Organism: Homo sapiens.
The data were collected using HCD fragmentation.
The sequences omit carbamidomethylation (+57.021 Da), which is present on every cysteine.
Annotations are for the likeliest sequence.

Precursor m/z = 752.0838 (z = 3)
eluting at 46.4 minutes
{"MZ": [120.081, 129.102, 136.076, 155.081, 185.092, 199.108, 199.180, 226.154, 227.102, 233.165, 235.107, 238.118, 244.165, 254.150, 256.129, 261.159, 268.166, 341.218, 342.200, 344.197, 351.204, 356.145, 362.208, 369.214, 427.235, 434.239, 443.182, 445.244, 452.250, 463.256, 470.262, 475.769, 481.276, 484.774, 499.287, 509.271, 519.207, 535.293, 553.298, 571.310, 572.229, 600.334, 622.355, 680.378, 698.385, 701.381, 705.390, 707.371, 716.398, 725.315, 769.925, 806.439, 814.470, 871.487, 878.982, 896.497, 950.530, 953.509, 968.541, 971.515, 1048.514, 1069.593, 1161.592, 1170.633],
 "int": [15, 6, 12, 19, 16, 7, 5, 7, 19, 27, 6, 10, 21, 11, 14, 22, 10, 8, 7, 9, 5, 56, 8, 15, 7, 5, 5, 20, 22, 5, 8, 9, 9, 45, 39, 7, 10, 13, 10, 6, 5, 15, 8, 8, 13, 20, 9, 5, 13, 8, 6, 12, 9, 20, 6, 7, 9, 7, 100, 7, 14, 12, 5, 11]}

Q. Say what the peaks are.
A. 120.081 is immonium F, 129.102 is y1-H2O, 155.081 is PG internal, 185.092 is PS internal, 199.108 is TP internal, 226.154 is y2-H2O, 233.165 is a2, 238.118 is TPG-H2O internal, 244.165 is y2, 254.150 is PGV internal, 256.129 is TPG internal, 261.159 is b2, 268.166 is PGL internal, 344.197 is b3-H2O, 351.204 is PGVP internal, 362.208 is b3, 369.214 is PSAL internal, 445.244 is b4-H2O, 463.256 is b4, 470.262 is PSALT internal, 475.769 is y10-H2O(2+), 481.276 is y5-H2O, 484.774 is y10(2+), 499.287 is y5, 509.271 is PGVPSA internal, 535.293 is y11(2+), 571.310 is PSALTT internal, 600.334 is y6, 698.385 is b7-H2O, 701.381 is y7, 716.398 is b7, 769.925 is y16(2+), 814.470 is y8, 871.487 is y9, 896.497 is y19(2+), 950.530 is y10-H2O, 953.509 is b10-H2O, 968.541 is y10, 971.515 is b10, 1069.593 is y11, 1170.633 is y12

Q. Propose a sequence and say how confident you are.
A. LFTTPGVPSALTTPGLTTPGTPK [0.99]